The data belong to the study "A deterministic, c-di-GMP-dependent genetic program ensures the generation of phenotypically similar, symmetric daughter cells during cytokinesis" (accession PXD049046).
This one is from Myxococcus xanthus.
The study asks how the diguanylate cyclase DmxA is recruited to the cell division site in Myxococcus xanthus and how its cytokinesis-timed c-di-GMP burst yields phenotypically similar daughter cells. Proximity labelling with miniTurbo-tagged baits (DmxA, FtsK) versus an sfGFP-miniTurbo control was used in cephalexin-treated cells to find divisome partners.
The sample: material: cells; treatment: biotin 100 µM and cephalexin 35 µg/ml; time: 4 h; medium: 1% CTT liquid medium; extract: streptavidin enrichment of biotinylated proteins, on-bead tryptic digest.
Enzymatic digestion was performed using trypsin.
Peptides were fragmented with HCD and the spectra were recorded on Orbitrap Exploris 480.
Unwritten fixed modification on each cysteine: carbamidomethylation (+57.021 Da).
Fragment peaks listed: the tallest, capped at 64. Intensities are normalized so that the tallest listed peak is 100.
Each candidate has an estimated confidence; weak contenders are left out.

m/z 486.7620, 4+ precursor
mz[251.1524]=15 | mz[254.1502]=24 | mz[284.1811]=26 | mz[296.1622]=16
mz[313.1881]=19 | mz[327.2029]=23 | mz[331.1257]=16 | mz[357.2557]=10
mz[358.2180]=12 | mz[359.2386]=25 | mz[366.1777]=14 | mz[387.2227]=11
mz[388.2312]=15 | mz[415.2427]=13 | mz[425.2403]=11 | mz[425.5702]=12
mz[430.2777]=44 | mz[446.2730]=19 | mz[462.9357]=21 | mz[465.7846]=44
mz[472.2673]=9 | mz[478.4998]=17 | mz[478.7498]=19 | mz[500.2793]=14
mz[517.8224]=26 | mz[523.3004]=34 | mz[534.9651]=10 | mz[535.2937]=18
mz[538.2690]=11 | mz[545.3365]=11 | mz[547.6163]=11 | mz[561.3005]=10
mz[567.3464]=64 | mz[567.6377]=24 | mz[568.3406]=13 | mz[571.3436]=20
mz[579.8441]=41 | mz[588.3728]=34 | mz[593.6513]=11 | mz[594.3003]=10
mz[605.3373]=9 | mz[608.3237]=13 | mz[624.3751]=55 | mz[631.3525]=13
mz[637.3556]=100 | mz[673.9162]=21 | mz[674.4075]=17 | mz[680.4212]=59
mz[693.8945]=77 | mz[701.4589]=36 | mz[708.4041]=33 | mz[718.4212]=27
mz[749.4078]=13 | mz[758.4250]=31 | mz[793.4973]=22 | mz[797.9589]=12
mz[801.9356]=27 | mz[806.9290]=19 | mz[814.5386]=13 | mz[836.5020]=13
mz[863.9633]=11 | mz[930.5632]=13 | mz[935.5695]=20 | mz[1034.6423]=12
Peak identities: 359.2386 = y3 +ALR; 430.2777 = y4 +A; 567.3464 = y5 +H; 680.4212 = y6 +I; 793.4973 = y7 +I; 930.5632 = y8 +H; 465.7846 = y8++; 523.3004 = y9++ +D; 579.8441 = y10++ +L; 637.3556 = y11++ +D; 425.2403 = y11+++; 693.8945 = y12++ +L; 462.9357 = y12+++; 758.4250 = y13++ +E; 801.9356 = y14++ +S; 534.9651 = y14+++; 749.4078 = y13-H2O++; 251.1524 = internal HI; 331.1257 = internal NSE; 366.1777 = internal LDH
Candidate: NLNSELDLDHIIHAALR
Conf.: very high
Modified residues: none; Chemical formula: C84H138N26O27; Calculated monoisotopic mass: 1943.0225 Da; Bonds covered: 12 of 16; Species: Myxococcus xanthus; Neutral mass: 1943.019 Da; Order taken from the database: N1-N3, A15-R17